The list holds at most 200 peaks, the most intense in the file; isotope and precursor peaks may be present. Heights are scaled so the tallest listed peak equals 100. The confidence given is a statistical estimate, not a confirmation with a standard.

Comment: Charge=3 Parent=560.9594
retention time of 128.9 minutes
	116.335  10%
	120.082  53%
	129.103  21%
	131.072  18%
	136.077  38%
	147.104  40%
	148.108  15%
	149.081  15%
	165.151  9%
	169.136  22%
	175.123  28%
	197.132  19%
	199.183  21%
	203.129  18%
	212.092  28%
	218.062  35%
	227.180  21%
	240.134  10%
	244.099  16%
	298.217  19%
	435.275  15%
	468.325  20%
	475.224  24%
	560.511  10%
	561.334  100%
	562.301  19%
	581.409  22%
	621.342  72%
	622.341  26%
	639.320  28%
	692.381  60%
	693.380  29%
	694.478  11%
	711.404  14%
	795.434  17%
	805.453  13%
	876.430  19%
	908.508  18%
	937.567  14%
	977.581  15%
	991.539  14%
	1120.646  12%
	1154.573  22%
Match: GC(cam)LPVYDALAGEFIR (confidence 0.99)
Modified residues: carbamidomethylation on C2
Formula: C76H117N19O22S
Monoisotopic mass: 1679.8341 Da
Matched intensity: 41%
Bond coverage: 8 of 14
Measured neutral mass: 1679.856 Da
Residues whose order the peaks leave open: G1-C2, L3-V5, D7-A8, G11-E12, F13-I14
Labelled peaks: y5 at 621.342; y6 at 692.381; F immonium at 120.082; Y immonium at 136.077; b2 at 218.062; y6+i at 693.380; y1 at 175.123; y5+i at 622.341; int PVYD at 475.224; y10 at 1154.573; y3 at 435.275; y9 at 991.539; y7 at 805.453

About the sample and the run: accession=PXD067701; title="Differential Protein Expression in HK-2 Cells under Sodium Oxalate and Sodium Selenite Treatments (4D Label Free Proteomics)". The sample was sourced from Homo sapiens. Recorded for this sample: strain: HK-2; material: cells. The proteins were cleaved with trypsin. The instrument was Q Exactive, and the fragmentation method was HCD.